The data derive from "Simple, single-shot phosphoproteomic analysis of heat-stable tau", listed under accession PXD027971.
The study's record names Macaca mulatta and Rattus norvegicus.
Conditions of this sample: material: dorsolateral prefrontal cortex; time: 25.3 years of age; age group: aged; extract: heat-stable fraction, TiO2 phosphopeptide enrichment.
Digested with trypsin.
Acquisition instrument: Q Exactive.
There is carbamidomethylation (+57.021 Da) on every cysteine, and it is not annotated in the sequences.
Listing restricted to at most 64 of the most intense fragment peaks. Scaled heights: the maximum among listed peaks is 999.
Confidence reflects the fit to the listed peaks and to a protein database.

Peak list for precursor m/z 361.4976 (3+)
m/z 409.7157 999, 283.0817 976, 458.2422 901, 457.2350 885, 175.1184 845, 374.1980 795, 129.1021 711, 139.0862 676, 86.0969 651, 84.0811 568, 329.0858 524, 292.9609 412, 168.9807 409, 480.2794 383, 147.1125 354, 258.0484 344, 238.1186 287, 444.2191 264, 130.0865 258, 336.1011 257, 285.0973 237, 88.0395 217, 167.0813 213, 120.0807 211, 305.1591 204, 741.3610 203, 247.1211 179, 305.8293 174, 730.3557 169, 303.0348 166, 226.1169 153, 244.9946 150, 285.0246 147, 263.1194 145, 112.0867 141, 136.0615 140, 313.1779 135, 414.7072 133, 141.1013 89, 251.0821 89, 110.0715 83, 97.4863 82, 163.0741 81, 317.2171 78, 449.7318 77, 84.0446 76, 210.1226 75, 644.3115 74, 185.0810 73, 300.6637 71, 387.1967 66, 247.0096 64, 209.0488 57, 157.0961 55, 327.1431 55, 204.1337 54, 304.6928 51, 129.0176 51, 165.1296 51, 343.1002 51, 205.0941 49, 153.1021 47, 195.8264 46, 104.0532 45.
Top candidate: S(+79.97)PAFRGPDR 99%
PTMs: phosphorylation on S1
Chemical formula: C43H68N15O16P
Calculated mass: 1081.4706 Da
Mass error: +0.3 ppm
Backbone bonds with an ion: 7 of 8
Precursor neutral mass: 1081.471 Da
Order not fixed by the main ion series: P7-D8
Peak labels: immonium D (88.0395), immonium R-NH3 (112.0867), immonium F (120.0807), b2-H3PO4 (167.0813), y1 (175.1184), b3-H3PO4 (238.1186), y5^2+ (300.6637), y8^3+ (305.8293), y6^2+ (374.1980), y3 (387.1967), y7^2+ (409.7157), y4 (444.2191), y8-NH3^2+ (449.7318), y8^2+ (458.2422), y6-NH3 (730.3557)